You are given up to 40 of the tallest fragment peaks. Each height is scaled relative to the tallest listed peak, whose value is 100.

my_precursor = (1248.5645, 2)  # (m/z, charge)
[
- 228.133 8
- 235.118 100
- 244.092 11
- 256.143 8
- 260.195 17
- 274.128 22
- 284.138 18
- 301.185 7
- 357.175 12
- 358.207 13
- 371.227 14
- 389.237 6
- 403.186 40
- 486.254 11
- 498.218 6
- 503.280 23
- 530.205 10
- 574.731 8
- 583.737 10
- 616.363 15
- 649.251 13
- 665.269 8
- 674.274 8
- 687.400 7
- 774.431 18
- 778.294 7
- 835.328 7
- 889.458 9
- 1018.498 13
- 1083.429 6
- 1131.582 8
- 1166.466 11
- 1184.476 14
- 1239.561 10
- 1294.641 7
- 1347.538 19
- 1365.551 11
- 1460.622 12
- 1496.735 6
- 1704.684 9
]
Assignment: HPWMDEGFTTYIEDSALNELK (99%)
Calculated mass: 2495.1315 Da; Bond coverage: 12 of 20; Source protein: Peptidase family M1, membrane alanine aminopeptidase (Fjoh_1191, A5FKP8); Residues: 398-418; Observed mass: 2495.114 Da
Assigned peaks: internal-LN = 228.133; b2 = 235.118; internal-NE = 244.092; internal-PW-CO = 256.143; y2 = 260.195; internal-PW = 284.138; internal-LNE = 357.175; y3-H2O = 371.227; y3 = 389.237; b3-H2O = 403.186; y4-NH3 = 486.254; y4 = 503.280; internal-PWMD = 530.205; y5 = 616.363; b5-H2O = 649.251; b11-H2O(2+) = 674.274; y6 = 687.400; y7 = 774.431; b6-H2O = 778.294; y8 = 889.458; y9 = 1018.498; b9-H2O = 1083.429; y10 = 1131.582; b10-H2O = 1184.476; p-H2O(2+) = 1239.561; y11 = 1294.641; b11-H2O = 1347.538; b11 = 1365.551; b12-H2O = 1460.622; y13 = 1496.735; b14-H2O = 1704.684

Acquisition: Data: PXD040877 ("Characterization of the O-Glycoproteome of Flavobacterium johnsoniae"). Source organism: Flavobacterium johnsoniae UW101. Experimental condition: strain: UW101; material: soluble fraction; extract: SDS-PAGE gel bands, trypsin digest. Peptides were generated by digestion with trypsin. The measurements were made on Orbitrap Fusion Lumos.